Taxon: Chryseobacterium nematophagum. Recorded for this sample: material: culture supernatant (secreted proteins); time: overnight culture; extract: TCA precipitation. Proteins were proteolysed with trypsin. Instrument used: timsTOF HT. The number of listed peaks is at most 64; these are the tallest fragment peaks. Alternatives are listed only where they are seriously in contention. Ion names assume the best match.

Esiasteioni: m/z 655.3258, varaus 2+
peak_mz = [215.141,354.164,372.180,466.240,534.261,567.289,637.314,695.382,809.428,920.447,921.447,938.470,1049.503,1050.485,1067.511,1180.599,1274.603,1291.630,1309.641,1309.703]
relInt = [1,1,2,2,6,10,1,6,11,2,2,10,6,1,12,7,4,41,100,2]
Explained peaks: 1309.641 (p); 1067.511 (y8); 809.428 (y6); 567.289 (y4); 938.470 (y7); 1180.599 (y9); 534.261 (y8^2+); 695.382 (y5); 1049.503 (y8-H2O); 466.240 (y3); 921.447 (y7-NH3); 920.447 (y7-H2O); 372.180 (b3); 1050.485 (y8-NH3); 354.164 (b3-H2O); 215.141 (a2)
Peptide: EIEENKTQYR
Estimated confidence: 99%
Other contenders: none close
Modifications: none
Molecular formula: C55H88N16O21
Calculated monoisotopic mass: 1308.6310 Da
Precursor error: +4.6 ppm
Intensity explained: 79%
Bond coverage: 7 of 9
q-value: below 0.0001
Protein match: Ribosome-binding factor A (rbfA, A0A3M7TGP9)
Residues the ladder does not order: Q8-R10